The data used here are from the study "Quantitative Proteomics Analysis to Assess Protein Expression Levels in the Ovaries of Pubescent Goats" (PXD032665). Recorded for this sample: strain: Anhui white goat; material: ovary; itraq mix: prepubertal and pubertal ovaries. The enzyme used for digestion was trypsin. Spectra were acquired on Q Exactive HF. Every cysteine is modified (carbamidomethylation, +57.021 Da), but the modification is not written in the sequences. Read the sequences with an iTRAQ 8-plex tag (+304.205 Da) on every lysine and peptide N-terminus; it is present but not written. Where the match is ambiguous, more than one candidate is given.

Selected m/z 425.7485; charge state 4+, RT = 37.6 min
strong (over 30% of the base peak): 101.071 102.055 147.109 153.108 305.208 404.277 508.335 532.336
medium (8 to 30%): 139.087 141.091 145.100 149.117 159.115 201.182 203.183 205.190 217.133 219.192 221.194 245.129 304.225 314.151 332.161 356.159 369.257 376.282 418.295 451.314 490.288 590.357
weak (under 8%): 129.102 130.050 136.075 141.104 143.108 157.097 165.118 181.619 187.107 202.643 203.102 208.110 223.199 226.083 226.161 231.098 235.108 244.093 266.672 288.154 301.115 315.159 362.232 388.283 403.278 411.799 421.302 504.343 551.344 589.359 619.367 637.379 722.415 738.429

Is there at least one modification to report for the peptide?
No, none.

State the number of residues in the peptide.
10 residues in total.

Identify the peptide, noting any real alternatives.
{"VQPFSVTEGK": "99%"}

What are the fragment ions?
| m/z | ion |
|---|---|
| 451.314 | y(1) |
| 226.161 | y(1)++ |
| 508.335 | y(2) |
| 637.379 | y(3) |
| 738.429 | y(4) |
| 404.277 | b(1) |
| 532.336 | b(2) |
| 619.367 | y(3)-H2O |
| 376.282 | a(1) |
| 504.343 | a(2) |
| 288.154 | int. SVT |
| 101.071 | imm Q |
| 102.055 | imm E |
| 305.208 | intact tag |